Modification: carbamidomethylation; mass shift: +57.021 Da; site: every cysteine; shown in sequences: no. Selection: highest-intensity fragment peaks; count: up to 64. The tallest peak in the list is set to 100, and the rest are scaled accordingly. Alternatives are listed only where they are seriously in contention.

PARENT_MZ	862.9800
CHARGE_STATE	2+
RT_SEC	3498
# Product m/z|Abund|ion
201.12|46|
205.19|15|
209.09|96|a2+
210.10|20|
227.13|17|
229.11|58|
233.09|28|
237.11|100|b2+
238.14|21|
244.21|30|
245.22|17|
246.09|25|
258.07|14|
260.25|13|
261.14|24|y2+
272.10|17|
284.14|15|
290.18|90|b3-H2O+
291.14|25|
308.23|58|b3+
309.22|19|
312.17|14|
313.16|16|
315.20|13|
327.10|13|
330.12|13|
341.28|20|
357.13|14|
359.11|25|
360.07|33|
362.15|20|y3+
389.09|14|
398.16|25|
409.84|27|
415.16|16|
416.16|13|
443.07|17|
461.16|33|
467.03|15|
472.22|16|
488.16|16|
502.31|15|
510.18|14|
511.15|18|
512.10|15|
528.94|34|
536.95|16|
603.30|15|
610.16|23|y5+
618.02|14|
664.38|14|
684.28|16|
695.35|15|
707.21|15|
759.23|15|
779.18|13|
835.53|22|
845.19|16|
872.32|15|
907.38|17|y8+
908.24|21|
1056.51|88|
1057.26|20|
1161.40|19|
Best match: HVAPWNILAITFTNK (secure)
Modified residues: none; Theoretical neutral mass: 1723.9410 Da; Error: +2.6 ppm; Backbone bonds with an ion: 6 of 14; Protein match: ATP-dependent DNA helicase PcrA (pcrA, O34580); Taxon: Bacillus subtilis

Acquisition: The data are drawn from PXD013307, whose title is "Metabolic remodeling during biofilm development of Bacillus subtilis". Species sampled: Bacillus subtilis subsp. subtilis NCIB 3610 = ATCC 6051 = DSM 10. Sample details: strain: NCIB 3610; material: pellicle biofilm cells; time: 32 h. The proteins were cleaved with trypsin. The data were collected using HCD fragmentation. Expect fragment mass errors of up to 0.5 m/z.